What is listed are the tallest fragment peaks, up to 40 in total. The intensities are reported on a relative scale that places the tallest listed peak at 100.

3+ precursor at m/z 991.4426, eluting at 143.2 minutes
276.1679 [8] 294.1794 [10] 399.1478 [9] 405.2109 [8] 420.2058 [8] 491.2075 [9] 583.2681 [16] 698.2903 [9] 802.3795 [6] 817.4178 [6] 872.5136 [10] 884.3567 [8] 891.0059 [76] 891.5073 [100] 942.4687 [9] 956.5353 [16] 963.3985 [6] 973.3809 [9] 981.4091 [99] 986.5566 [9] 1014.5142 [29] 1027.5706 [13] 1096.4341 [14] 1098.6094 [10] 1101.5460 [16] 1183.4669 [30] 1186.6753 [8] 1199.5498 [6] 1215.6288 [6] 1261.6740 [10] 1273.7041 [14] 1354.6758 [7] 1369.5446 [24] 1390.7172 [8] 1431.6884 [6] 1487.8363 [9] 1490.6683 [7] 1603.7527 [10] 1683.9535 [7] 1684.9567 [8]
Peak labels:
y4: 420.2058
y5: 583.2681
y6: 698.2903
y8: 884.3567
y9: 981.4091
y9++: 491.2075
y10: 1096.4341
y11: 1183.4669
y12: 1369.5446
b2: 276.1679
b3: 405.2109
b7: 817.4178
b13: 1490.6683
b14: 1603.7527
b14++: 802.3795
y9-H2O: 963.3985
int(DPGE): 399.1478
Peptide call: FKEPPAFGPMC[Carbamidomethyl]DLLWSDPGEDYGSEK (good)
Modifications: carbamidomethylation on C11; Elemental formula: C134H190N30O43S2; Calculated mass: 2971.3044 Da; Precursor error: +0.5 ppm; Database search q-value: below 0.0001; Observed mass: 2971.306 Da; Residues the ladder does not order: F1-K2, P4-F7, G8-L13, G19-E20, G23-K26

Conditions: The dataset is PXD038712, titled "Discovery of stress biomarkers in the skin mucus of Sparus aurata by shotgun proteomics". Species sampled: Sparus aurata. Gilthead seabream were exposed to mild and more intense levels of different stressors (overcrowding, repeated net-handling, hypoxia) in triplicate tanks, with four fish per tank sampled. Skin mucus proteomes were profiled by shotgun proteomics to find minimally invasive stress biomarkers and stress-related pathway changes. Sample details: material: skin mucus; treatment: hypoxia. Proteins were subjected to digestion with trypsin. Tandem mass spectra were obtained on Q Exactive.